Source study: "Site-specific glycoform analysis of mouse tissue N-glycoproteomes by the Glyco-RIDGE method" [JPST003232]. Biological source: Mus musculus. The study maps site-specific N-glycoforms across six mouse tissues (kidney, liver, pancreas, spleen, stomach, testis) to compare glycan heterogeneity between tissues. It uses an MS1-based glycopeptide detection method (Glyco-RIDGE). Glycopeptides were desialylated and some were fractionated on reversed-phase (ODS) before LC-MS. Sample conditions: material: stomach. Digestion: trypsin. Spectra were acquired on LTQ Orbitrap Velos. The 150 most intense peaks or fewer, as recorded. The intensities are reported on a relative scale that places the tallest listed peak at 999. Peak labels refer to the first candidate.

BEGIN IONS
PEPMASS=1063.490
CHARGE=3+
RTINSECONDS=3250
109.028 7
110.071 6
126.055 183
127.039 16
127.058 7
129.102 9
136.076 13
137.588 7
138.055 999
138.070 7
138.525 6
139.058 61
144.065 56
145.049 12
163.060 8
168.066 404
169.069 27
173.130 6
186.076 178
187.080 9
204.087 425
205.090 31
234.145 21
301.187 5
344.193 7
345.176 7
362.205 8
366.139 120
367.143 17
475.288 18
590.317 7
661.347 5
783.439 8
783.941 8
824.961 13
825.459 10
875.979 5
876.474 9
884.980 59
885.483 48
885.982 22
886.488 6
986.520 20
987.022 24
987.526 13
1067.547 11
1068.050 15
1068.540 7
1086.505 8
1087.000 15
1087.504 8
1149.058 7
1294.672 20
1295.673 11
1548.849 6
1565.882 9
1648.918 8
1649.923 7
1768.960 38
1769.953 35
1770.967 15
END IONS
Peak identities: no ion series assigned
Candidates, best first: unknown
Precursor neutral mass: 3187.448 Da